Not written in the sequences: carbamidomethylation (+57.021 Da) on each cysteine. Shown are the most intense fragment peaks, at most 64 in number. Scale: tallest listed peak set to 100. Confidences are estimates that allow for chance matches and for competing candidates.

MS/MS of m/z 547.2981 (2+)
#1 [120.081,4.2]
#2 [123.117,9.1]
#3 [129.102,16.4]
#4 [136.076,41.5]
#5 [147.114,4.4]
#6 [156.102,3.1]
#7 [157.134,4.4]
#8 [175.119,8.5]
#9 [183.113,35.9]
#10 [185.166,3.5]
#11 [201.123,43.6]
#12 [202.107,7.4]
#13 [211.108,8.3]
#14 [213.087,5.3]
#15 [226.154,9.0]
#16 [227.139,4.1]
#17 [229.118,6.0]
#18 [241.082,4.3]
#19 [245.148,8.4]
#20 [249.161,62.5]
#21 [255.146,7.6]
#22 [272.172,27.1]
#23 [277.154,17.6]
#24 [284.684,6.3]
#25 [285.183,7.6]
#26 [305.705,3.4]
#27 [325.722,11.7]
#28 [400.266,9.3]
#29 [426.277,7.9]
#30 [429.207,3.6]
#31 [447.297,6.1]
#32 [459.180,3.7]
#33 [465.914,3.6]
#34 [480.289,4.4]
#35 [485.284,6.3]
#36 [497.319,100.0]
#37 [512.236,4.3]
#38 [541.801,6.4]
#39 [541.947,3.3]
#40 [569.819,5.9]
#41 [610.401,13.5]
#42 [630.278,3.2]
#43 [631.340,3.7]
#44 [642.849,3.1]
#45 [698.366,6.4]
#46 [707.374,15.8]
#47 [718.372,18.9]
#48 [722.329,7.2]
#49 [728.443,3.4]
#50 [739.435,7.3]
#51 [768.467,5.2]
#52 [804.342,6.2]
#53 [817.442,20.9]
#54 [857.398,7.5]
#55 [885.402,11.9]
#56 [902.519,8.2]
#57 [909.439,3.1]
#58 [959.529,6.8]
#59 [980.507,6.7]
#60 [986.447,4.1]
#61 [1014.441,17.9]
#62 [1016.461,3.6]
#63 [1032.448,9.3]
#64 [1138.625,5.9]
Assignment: LYVSENQLK, almost certain
Formula: C49H80N12O16 | Calculated mass: 1092.5815 Da | Intensity explained: 27% | Cleavages seen: 5 of 8 | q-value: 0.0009 | From protein: Beta sliding clamp (dnaN, P0A990)
Ions assigned:
y1: 147.114
y5: 631.340
y6: 718.372
y7: 817.442
y8: 980.507
b2: 277.154
y1-H2O: 129.102
a2: 249.161
int SENQ: 459.180
Y immonium: 136.076

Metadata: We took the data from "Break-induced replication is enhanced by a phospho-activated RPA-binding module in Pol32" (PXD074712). The study covers Escherichia coli and Saccharomyces cerevisiae. Trx-Pol32 RBM kinase reactions were reduced with TCEP, alkylated with iodoacetamide, desalted, digested with trypsin, cleaned up on C18, with optional TiO2 phosphopeptide enrichment. nanoLC on PepMap Neo C18, Orbitrap Exploris 480 with FAIMS, DDA HCD. The sample: material: recombinant Trx-Pol32 RBM (aa 248-264) fusion protein expressed in E. coli; treatment: in vitro kinase reaction with TAP-tagged Cdc7. Protease for the digest: trypsin. Tandem mass spectra were obtained on Orbitrap Exploris 480 by means of HCD fragmentation.